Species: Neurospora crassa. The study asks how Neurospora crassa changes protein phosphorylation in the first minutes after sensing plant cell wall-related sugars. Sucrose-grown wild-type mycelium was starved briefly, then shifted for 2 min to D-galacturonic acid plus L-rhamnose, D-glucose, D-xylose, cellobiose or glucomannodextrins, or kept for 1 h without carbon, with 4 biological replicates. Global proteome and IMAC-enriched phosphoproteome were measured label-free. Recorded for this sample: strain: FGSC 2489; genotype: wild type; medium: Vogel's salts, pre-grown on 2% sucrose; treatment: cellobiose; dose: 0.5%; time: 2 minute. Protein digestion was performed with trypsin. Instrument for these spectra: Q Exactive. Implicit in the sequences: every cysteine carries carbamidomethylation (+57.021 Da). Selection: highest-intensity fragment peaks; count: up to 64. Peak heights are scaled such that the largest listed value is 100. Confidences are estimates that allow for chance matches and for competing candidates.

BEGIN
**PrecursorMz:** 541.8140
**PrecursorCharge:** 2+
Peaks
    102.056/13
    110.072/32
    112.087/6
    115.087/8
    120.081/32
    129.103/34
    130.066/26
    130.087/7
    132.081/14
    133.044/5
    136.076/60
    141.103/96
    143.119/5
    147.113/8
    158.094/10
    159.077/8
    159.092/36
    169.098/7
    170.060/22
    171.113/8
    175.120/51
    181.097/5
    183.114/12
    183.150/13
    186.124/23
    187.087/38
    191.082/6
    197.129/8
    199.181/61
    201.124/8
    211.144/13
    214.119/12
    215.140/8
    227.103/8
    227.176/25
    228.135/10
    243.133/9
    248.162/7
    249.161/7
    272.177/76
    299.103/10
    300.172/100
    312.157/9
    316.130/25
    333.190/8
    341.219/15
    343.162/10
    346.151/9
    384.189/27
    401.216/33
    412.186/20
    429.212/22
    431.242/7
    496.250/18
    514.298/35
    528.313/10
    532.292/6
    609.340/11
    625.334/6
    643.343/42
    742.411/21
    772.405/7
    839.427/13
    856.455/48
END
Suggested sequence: LLNVEIPER
P(correct): 99%
Modifications: none
Molecular formula: C48H83N13O15
Calculated monoisotopic mass: 1081.6132 Da
Cleavages seen: 6 of 8
Source protein: NADH-ubiquinone oxidoreductase 49 kDa subunit, mitochondrial (nuo-49, P22142)
Position in protein: 173-181
Species: Neurospora crassa
Observed mass: 1081.613 Da
Stretches of unproven order: P7-E8
Assignments:
102.056 Imm-E
112.087 Imm-R-NH3
158.094 y1-NH3
175.120 y1
199.181 a2
227.176 b2
341.219 b3
343.162 internal NVE
384.189 y3-NH3
401.216 y3
514.298 y4
625.334 y5-H2O
643.343 y5
742.411 y6
839.427 y7-NH3
856.455 y7